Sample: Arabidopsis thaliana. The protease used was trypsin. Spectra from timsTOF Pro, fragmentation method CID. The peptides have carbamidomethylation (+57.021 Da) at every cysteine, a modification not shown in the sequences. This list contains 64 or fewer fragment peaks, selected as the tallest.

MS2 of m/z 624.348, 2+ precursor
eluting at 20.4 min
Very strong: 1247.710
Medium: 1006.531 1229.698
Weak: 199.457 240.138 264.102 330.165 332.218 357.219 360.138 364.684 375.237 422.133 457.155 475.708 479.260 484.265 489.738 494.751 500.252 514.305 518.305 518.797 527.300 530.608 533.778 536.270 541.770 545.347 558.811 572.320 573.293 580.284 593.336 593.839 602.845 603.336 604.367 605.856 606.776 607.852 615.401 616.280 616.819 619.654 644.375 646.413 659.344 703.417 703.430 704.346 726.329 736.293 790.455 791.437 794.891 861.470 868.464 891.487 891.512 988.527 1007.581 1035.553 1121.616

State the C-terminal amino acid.
R, arginine.

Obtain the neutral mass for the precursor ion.
Mass (neutral) 1246.681 Da, computed as (m/z − 1.00728) × 2.

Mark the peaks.
- y3+, 375.24
- y5+, 545.35
- y7+, 703.42
- y8+, 790.46
- y9+, 891.49
- y10+, 1006.53
- b3+, 357.22
- y10-H2O+, 988.53
- y10-H2O++, 494.75
- p+, 1247.71

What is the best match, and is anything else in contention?
KIDTSGTGIVTR
Conf.: firm

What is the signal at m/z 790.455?
You are looking at y8+ at m/z 790.455, which corresponds to the last 8 residues (SGTGIVTR), charge 1+.

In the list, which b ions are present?
b3.